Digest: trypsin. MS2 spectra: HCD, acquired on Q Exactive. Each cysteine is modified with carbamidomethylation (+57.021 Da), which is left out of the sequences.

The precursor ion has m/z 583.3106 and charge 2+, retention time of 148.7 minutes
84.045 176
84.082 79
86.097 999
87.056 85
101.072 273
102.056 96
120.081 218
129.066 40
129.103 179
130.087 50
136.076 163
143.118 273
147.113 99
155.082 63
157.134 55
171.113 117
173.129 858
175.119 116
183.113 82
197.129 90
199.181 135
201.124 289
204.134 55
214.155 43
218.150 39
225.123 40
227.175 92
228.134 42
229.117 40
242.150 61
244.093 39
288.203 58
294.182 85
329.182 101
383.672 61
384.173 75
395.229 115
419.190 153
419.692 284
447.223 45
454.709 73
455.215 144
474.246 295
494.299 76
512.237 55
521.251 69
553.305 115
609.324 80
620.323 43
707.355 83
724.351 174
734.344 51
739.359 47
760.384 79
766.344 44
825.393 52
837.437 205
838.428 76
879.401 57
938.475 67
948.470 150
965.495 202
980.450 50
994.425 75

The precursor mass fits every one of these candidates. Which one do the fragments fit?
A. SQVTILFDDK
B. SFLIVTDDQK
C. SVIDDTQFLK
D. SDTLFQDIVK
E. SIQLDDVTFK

E

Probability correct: 99%
Matched peaks: 86.097 is imm. L/I, 173.129 is a2+, 474.246 is y8-H2O++, 201.124 is b2+, 101.072 is imm. Q, 120.081 is imm. F, 837.437 is y7+, 965.495 is y8+, 129.103 is y1-H2O+, 84.045 is imm. Q-NH3, 724.351 is y6+, 948.470 is y8-NH3+, 395.229 is y3+, 329.182 is b3+, 147.113 is y1+, 294.182 is y2+, 183.113 is b2-H2O+, 609.324 is y5+, 84.082 is imm. K-NH3, 494.299 is y4+, 242.150 is int IQ, 130.087 is y1-NH3+, 214.155 is int IQ-CO, 229.117 is int LD